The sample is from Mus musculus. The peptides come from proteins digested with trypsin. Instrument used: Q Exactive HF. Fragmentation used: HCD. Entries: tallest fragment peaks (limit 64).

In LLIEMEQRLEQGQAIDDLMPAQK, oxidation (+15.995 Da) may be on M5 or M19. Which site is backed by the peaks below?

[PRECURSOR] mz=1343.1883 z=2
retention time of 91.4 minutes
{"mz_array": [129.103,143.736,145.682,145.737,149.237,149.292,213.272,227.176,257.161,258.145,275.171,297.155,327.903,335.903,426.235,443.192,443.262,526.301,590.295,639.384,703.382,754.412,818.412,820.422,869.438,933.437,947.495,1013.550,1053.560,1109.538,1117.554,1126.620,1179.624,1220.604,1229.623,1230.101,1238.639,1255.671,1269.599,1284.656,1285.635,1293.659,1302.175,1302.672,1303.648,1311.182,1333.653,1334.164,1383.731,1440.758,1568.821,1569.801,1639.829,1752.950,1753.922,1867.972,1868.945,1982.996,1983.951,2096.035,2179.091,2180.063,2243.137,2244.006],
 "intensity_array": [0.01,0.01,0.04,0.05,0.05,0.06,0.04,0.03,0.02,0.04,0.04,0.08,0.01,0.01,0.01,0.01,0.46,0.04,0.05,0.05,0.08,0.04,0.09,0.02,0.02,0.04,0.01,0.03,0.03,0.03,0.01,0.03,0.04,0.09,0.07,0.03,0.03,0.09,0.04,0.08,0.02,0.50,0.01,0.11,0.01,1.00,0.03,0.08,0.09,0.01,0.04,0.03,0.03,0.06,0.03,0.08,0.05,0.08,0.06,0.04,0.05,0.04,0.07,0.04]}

Localization to M19 is in line with y7 at 818.412, b10 at 1255.671 and b11 at 1383.731; localization to M5 is not. Localized to M19: LLIEMEQRLEQGQAIDDLM(ox)PAQK.

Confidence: 99%
Matched peaks: y1-H2O at 129.103, b2 at 227.176, y2-H2O at 257.161, y2-NH3 at 258.145, y2 at 275.171, internal PAQ at 297.155, y4-NH3 at 426.235, internal EQGQ at 443.192, y4 at 443.262, y5-CH4SO at 526.301, y5 at 590.295, y6-CH4SO at 639.384, y6 at 703.382, y7-CH4SO at 754.412, y7 at 818.412, b14^2 at 820.422, y8-CH4SO at 869.438, y8 at 933.437, b8 at 1013.550, y10-CH4SO at 1053.560, y10 at 1117.554, b9 at 1126.620, y21^2 at 1230.101, b10-NH3 at 1238.639, b10 at 1255.671, precursor-CH4SO^2 at 1311.182, precursor-H2O^2 at 1334.164, b11 at 1383.731, b12 at 1440.758, b13 at 1568.821, b14 at 1639.829, b15 at 1752.950, b16 at 1867.972, b17 at 1982.996, b18 at 2096.035, b19 at 2243.137